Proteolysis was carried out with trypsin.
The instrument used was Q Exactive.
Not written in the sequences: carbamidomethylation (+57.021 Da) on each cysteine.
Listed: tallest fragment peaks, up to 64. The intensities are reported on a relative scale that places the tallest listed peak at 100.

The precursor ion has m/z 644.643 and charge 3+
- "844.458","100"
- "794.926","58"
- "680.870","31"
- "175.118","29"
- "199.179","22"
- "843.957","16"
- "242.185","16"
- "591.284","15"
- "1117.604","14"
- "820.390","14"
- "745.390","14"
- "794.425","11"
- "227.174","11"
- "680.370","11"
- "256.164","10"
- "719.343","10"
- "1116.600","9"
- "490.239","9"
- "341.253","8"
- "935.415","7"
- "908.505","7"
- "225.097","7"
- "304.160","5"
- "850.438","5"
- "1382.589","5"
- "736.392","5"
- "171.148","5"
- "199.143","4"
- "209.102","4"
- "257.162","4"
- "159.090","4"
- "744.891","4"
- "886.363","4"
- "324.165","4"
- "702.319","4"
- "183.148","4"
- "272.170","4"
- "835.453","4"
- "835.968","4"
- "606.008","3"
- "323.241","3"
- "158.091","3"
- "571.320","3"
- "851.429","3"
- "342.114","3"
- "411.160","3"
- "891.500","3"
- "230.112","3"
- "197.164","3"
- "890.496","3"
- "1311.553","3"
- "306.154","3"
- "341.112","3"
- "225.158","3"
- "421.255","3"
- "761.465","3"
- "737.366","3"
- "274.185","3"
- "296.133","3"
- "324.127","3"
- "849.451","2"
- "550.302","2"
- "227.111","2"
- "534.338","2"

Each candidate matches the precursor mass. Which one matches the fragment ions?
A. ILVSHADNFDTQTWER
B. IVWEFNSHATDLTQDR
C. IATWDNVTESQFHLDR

A, that is, ILVSHADNFDTQTWER. Matched fragment ions of the b and y series: 12 for A, 1 for B and 1 for C.

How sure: 0.99
Ions assigned: y1 = 175.12 | a2 = 199.18 | y4 = 591.28 | y6 = 820.39 | b2 = 227.17 | y5 = 719.34 | y3 = 490.24 | y7 = 935.42 | y2 = 304.16 | b8 = 850.44 | y11 = 1382.59 | b7 = 736.39 | imm(W) = 159.09 | int(VSH) = 324.17 | y5-NH3 = 702.32 | y1-NH3 = 158.09 | int(SHAD) = 411.16 | y10 = 1311.55 | int(VSH-H2O) = 306.15 | int(SHA) = 296.13 | int(HAD) = 324.13
Probable co-eluting peptide: LKVVESRPEENLLFVR/3 at m/z 643.37, with b2 = 242.19 | y2 = 274.19 | b3 = 341.25 | y3 = 421.26 | y4 = 534.34 | y6 = 761.47 | y9 = 1116.60